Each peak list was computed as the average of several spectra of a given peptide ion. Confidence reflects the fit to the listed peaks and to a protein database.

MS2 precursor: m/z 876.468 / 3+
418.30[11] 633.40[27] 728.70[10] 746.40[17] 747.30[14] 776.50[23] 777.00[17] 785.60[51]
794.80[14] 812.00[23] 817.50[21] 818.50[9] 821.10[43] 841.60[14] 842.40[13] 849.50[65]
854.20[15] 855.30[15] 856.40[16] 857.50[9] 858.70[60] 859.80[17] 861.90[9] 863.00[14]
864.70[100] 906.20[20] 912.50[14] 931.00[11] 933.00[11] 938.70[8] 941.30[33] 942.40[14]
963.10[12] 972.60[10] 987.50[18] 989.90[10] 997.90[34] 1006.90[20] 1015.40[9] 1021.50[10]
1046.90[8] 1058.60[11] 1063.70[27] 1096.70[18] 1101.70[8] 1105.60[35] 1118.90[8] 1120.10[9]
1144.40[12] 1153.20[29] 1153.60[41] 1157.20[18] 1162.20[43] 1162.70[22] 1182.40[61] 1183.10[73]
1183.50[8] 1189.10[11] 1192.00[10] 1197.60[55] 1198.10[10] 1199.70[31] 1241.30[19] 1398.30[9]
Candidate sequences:
1. QEILNSTDAELQNLALGALNTLASK (prob. 90%)
Chemical formula: C112H191N31O41
Calculated monoisotopic mass: 2626.3814 Da
Intensity explained: 41%
Bond coverage: 10 of 24
Order not fixed by the main ion series: Q1-N5, S6-E10, L11-L14, L16-G17, N20-T21, S24-K25
Peak annotations:
418.30,y4
633.40,y6
746.40,y7
776.50,b14-H2O(2+)
785.60,b14(2+)
812.00,b15-H2O(2+)
817.50,y8
818.50,y8 isotope
821.10,b15(2+)
856.40,y9-H2O
857.50,y9-H2O isotope
906.20,b17(2+)
941.30,b18(2+)
987.50,y10
997.90,b19(2+)
1015.40,y20(2+)
1058.60,y11
1096.70,b21-H2O(2+)
1101.70,b10
1105.60,b21(2+)
1153.20,b22-H2O(2+)
1162.20,b22(2+)
1197.60,b23(2+)
1241.30,b24(2+) or y24-H2O(2+)

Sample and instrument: The sample under study is from Schizosaccharomyces pombe. These are CID spectra. MS2 resolution: low (0.5 m/z tolerance).